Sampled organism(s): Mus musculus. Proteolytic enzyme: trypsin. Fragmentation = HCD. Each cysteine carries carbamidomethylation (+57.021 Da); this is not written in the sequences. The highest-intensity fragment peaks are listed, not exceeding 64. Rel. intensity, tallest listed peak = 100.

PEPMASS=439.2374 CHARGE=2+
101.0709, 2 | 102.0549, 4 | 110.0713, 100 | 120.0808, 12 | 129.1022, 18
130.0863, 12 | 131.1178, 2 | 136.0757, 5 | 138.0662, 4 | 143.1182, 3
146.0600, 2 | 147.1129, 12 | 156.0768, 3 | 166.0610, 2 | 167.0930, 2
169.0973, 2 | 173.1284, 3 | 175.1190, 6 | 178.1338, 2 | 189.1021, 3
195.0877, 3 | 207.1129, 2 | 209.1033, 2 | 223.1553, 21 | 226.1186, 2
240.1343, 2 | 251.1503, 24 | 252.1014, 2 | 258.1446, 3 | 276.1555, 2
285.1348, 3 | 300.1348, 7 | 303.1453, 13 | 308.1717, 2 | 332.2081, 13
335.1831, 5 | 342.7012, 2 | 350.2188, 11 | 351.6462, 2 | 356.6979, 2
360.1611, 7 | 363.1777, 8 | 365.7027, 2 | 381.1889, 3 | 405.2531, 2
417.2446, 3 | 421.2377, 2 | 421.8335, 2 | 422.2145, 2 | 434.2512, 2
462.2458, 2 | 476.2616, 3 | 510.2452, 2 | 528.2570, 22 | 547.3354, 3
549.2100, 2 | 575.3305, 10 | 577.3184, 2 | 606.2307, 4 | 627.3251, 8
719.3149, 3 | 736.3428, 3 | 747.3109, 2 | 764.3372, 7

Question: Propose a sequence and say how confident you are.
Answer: HLVPGAHF (probable)

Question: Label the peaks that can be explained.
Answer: 110.07: Imm-H; 120.08: Imm-F; 209.10: int(AH); 223.16: a2; 226.12: int(PGA); 251.15: b2; 285.13: y2-H2O; 303.15: y2; 332.21: b3-H2O; 350.22: b3; 356.70: b7^2; 363.18: int(PGAH); 528.26: y5; 547.34: a6; 575.33: b6; 627.33: y6

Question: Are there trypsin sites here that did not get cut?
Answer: No missed cleavages.

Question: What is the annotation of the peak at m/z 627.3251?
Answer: The peak at m/z 627.3251 is the ion y6, which here means the last 6 residues (VPGAHF), charge 1+.

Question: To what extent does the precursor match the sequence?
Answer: Using the theoretical m/z of 439.2376, one obtains an error of -0.4 ppm.